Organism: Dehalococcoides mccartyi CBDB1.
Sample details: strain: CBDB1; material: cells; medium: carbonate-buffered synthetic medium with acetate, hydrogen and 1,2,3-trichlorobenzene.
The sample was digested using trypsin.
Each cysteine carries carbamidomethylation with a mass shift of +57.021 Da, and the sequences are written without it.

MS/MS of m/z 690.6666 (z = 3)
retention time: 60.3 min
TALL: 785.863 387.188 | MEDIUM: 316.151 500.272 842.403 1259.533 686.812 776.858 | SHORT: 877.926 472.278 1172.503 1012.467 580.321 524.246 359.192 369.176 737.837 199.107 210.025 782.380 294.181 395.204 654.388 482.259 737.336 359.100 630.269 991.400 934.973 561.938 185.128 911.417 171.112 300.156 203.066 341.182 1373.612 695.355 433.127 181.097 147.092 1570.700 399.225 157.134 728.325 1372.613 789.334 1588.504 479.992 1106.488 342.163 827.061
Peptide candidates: {"SDLAIPTISCTESDGKYGR": "99%"}
Modified residues: only the fixed ones
Theoretical neutral mass: 2068.9735 Da
Mass error: +2.1 ppm
Intensity explained: 89%
Backbone bonds with an ion: 14 of 18
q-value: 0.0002
Measured neutral mass: 2068.978 Da
Residues the ladder does not order: S1-D2, G15-K16, Y17-R19
Annotation:
ion	m/z
int(LA-CO)	157.134
int(PT-CO)	171.112
int(PT-H2O)	181.097
int(LA)	185.128
int(PT)	199.107
b2	203.066
int(DLA)	300.156
b3	316.151
a4	359.192
b4-H2O	369.176
b4	387.188
y3	395.204
int(PTIS)	399.225
a5	472.278
b5-H2O	482.259
b5	500.272
y5	580.321
y11^2+	630.269
y12^2+	686.812
y6	695.355
y13-H2O^2+	728.325
y13^2+	737.336
y13^2+ iso1	737.837
y14-H2O^2+	776.858
y7	782.380
y14^2+	785.863
y15^2+	842.403
y16^2+	877.926
y8	911.417
y9	1012.467
y10	1172.503
y11	1259.533
y12	1372.613
y12 iso1	1373.612